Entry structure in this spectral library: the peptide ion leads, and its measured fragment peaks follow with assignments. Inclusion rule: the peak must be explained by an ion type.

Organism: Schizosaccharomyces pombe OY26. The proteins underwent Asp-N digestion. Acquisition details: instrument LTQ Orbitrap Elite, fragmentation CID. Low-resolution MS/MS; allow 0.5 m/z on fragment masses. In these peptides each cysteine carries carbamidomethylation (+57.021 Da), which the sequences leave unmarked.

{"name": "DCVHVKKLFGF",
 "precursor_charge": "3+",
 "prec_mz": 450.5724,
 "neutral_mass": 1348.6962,
 "mz_array": [166.04,276.08,419.98,425.21,488.73,491.14,538.16,564.54,593.19,618.25],
 "intensity_array": [0.049,0.054,0.112,0.081,0.171,0.117,1.000,0.048,0.081,0.128],
 "assignment": ["y(1)","b(2)","y(7)^2+","b(7)-H2O^2+","y(8)^2+","b(8)^2+","y(9)^2+","b(9)^2+","b(10)^2+ or b(5)-H2O","y(10)^2+"]}
Match confidence: almost certain